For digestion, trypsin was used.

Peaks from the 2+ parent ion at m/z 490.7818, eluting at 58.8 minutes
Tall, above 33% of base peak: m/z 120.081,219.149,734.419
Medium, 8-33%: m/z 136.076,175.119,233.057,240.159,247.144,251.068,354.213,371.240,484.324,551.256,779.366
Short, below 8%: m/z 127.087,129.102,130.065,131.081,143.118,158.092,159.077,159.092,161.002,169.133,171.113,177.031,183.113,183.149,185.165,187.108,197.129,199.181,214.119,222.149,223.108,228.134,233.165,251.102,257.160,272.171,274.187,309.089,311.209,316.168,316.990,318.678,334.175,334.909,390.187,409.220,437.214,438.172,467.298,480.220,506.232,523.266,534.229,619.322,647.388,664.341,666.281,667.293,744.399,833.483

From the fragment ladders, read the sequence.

The precursor sits at m/z 490.7818 with charge 2+, so the neutral mass is 979.549 Da.

The y ions, taken from the C-terminus, build up from water plus a proton (19.018):
y1 175.119: +156.101 = R
y2 274.187: +99.068 = V
y3 371.240: +97.053 = P
y4 484.324: +113.084 = L/I
y5 647.388: +163.064 = Y
y6 734.419: +87.031 = S
y7 833.483: +99.064 = V
From the final y ion to the whole peptide (MH+): 147.07 = F

Starting from a proton (1.007), the b series reads from the N-terminus:
b2 247.144: +246.137 = a gap that fits F + V (order open)
b3 334.175: +87.031 = S

The assignment is FVSYLPVR, and calculation gives its mass as 979.549 Da. These steps cannot tell L from I.

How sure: very high
Annotated peaks:
- F immonium, 120.081
- y6, 734.419
- a2, 219.149
- y1, 175.119
- y3-NH3, 354.213
- y3, 371.240
- Y immonium, 136.076
- y4, 484.324
- b2, 247.144
- y5, 647.388
- int SY-CO, 223.108
- int PV, 197.129
- int SY, 251.102
- y7, 833.483
- int VS, 187.108
- b3-H2O, 316.168
- int PV-CO, 169.133
- y1-NH3, 158.092
- y2, 274.187
- y2-NH3, 257.160
- y4-NH3, 467.298
- b3, 334.175